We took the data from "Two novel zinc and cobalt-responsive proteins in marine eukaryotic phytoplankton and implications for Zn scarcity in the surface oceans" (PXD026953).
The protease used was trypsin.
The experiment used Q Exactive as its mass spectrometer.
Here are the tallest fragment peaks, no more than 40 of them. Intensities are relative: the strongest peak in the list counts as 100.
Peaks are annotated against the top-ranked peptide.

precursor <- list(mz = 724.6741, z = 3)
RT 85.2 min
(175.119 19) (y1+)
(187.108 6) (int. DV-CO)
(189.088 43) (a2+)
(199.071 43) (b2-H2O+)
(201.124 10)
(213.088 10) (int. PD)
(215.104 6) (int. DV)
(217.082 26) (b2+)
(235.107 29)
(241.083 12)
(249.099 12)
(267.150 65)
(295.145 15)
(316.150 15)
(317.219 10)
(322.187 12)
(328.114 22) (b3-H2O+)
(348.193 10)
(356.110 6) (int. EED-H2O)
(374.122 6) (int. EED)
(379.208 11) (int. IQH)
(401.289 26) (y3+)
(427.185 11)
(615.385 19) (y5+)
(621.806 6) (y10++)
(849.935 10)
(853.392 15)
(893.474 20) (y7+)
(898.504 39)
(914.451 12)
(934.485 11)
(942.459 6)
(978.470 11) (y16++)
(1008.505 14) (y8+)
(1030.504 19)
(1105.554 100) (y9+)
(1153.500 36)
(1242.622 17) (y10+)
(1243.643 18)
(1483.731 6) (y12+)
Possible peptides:
1. DTEEDVIQHPDYDVDLIR	high
Modifications: none | Monoisotopic mass: 2171.0019 Da | Mass error: -0.6 ppm | Matched intensity: 53% | Bonds covered: 9 of 17 | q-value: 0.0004 | From protein: Peptidase S1 domain-containing protein (THAPSDRAFT_9434, B8CBB4) | Order taken from the database: D1-T2, E3-V6, I7-Q8, Y12-D13, V14-D15